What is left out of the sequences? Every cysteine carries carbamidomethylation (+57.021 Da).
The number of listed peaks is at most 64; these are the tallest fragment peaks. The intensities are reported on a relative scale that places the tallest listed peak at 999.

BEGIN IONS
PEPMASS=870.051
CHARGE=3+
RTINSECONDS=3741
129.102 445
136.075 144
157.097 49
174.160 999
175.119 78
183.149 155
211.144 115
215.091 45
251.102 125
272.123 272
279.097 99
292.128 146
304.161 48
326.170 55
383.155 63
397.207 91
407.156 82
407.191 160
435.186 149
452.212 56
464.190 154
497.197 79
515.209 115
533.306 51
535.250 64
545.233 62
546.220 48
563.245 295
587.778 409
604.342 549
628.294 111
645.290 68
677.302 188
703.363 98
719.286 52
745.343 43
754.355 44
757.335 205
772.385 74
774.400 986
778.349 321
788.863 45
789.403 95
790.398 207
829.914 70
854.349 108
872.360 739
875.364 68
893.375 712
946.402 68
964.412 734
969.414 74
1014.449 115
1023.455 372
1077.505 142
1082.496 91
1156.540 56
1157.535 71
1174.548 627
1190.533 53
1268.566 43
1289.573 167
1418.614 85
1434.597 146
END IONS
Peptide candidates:
1. GVDYQPGGSSELEDPLADTNVCER | 0.99
Modifications: only the fixed ones | Chemical formula: C107H166N30O44S | Theoretical neutral mass: 2607.1395 Da | Intensity explained: 59% | Cleavages seen: 15 of 23 | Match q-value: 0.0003 | Protein match: 1,3-beta-glucanosyltransferase PGA4 (PGA4, Q5AJY5) | Protein positions: 42-65 | Precursor neutral mass: 2607.131 Da | Residues whose order the peaks leave open: G1-V2, P6-L12, N20-V21
Annotation:
964.412 → y8
893.375 → y7
1174.548 → y10
129.102 → a2
587.778 → y10++
1023.455 → y19++
778.349 → y6
563.245 → b5
272.123 → b3
677.302 → y5
1289.573 → y11
407.191 → a4
183.149 → int. PL-CO
464.190 → y3
435.186 → b4
292.128 → int. YQ
1434.597 → b14
136.075 → Imm-Y
1077.505 → y9
251.102 → int. DY-CO
515.209 → int. PGGSSE
211.144 → int. PL
1014.449 → y19-H2O++
279.097 → int. DY
397.207 → int. DPLA
1418.614 → y12
407.156 → int. DYQ
175.119 → y1
1157.535 → y10-H2O iso1
875.364 → y7-H2O
645.290 → y11++
535.250 → a5
545.233 → b5-H2O
1156.540 → y10-H2O
326.170 → int. DPL
1190.533 → b12
157.097 → b2
304.161 → y2
546.220 → b5-NH3

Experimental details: The sample comes from Candida albicans. Sample conditions: strain: SC5314; material: biofilm-derived extracellular vesicles; medium: RPMI 1640 with HEPES; time: 48 h biofilm growth. Protein cleavage by trypsin. Acquisition was done on Q Exactive HF.